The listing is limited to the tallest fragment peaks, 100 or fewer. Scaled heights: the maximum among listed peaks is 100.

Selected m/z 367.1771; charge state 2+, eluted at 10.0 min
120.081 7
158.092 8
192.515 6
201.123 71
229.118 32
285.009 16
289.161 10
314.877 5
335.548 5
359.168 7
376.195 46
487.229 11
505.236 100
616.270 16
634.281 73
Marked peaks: 158.092 y1-NH3 | 201.123 a2 | 229.118 b2 | 289.161 y3 | 359.168 y4-NH3 | 376.195 y4 | 487.229 y5-H2O | 505.236 y5 | 616.270 y6-H2O | 634.281 y6
Peptide: VEESGGR
ID confidence: 0.99
Mods: none
Formula: C28H48N10O13
Theoretical neutral mass: 732.3402 Da
Mass error: -0.8 ppm
Bonds covered: 4 of 6
Precursor neutral mass: 732.340 Da
Order taken from the database: G5-R7

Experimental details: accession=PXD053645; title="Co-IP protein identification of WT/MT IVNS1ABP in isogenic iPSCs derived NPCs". The biological material was derived from Homo sapiens. The sample: material: iPSC-derived neural progenitor cells; extract: IVNS1ABP antibody co-immunoprecipitation. Protein digestion was performed with trypsin. The instrument was LTQ Orbitrap Elite, and the fragmentation method was HCD.